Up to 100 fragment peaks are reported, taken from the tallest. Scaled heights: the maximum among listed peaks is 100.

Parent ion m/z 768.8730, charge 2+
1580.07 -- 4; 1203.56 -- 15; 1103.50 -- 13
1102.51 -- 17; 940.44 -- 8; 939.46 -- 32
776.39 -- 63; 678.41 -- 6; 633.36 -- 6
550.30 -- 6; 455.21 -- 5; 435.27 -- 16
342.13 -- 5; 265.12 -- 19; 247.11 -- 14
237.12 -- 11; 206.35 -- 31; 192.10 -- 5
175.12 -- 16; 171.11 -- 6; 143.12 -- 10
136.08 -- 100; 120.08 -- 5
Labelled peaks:
120.08  imm. F
136.08  imm. Y
143.12  a2
171.11  b2
175.12  y1
237.12  internal YT-CO
247.11  internal YT-H2O
265.12  internal YT
435.27  y3
455.21  internal PEDI
550.30  y4
776.39  y6
939.46  y7
1102.51  y8
1203.56  y9
Plausible peptides: {"GLYTYYPEDIFR": "99%"}
Elemental formula: C74H101N15O21 | Calculated monoisotopic mass: 1535.7296 Da | Precursor mass error: +1.2 ppm | Share of listed intensity explained: 81% | Protein: DUF2067 domain-containing protein (PF0051, Q8U4N0) | Taxon: Pyrococcus furiosus | Precursor neutral mass: 1535.731 Da | Order taken from the database: G1-L2, P7-E8, I10-F11

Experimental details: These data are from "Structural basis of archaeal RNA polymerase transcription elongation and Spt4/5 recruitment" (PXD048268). The origin of the sample is Pyrococcus furiosus. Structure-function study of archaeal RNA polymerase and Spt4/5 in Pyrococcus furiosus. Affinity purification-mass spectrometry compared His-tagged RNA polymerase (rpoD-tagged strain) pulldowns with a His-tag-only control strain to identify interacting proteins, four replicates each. Digestion was done with trypsin. Instrument of acquisition: Q Exactive HF.